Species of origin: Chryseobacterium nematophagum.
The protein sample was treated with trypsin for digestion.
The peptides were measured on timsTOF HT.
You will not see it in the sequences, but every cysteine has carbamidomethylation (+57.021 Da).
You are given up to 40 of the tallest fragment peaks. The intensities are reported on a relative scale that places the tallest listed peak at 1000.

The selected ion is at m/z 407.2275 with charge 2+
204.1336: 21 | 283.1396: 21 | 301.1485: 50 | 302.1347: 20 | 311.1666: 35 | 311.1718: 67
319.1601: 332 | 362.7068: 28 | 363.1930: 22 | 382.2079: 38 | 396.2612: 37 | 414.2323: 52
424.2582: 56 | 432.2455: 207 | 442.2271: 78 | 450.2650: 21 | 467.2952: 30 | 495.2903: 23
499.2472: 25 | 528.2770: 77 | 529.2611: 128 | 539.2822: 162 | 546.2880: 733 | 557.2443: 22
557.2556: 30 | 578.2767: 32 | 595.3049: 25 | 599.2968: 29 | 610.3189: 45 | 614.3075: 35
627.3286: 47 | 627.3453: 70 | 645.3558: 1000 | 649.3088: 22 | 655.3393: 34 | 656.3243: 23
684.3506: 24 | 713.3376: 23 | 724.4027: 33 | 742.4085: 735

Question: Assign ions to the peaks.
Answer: y6 at 645.3558, y7 at 742.4085, y5 at 546.2880, y3 at 319.1601, y4 at 432.2455, internal-PVNIN[Deamidated] at 539.2822, y5-NH3 at 529.2611, internal-VNIN[Deamidated] at 442.2271, internal-PVN at 311.1718, internal-PVNI at 424.2582, y4-H2O at 414.2323, y3-H2O at 301.1485, b6 at 610.3189, b4 at 382.2079, a5 at 467.2952, b5 at 495.2903, y7-NH3++ at 363.1930, y2 at 204.1336, y3-NH3 at 302.1347

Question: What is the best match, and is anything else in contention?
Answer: APVNIN[Deamidated]GK
ID confidence: almost certain, 99%
Close rivals: none in contention